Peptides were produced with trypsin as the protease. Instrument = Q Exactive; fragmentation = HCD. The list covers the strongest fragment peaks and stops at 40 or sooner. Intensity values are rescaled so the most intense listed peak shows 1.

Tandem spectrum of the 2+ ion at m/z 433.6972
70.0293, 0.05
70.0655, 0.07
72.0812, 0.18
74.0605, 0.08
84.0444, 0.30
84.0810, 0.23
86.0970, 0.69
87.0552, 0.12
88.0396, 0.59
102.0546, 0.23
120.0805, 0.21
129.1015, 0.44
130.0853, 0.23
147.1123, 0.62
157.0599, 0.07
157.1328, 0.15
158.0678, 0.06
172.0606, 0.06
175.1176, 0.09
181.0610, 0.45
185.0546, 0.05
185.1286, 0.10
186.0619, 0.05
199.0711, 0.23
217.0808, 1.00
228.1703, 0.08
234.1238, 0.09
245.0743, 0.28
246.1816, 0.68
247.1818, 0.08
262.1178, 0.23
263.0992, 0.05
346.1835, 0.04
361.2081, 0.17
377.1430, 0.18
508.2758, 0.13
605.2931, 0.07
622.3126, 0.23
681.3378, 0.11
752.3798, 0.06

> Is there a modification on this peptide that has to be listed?
No modification to report.

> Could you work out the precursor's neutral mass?
Neutral mass = 2 × (m/z − 1.00728) = 865.380 Da.

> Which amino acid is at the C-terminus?
Lysine [K].

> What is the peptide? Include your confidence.
DENFDVK
Certainty: 99%

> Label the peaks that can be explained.
m/z 217.0808: a2
m/z 246.1816: y2
m/z 147.1123: y1
m/z 88.0396: a1
m/z 129.1015: y1-H2O
m/z 84.0444: Imm-E-H2O
m/z 245.0743: b2
m/z 130.0853: y1-NH3
m/z 84.0810: Imm-K-NH3
m/z 262.1178: int. NF
m/z 622.3126: y5
m/z 102.0546: Imm-E
m/z 120.0805: Imm-F
m/z 72.0812: Imm-V
m/z 377.1430: int. NFD
m/z 361.2081: y3
m/z 508.2758: y4
m/z 87.0552: Imm-N
m/z 234.1238: int. NF-CO
m/z 228.1703: y2-H2O
m/z 605.2931: y5-NH3

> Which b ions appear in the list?
b2.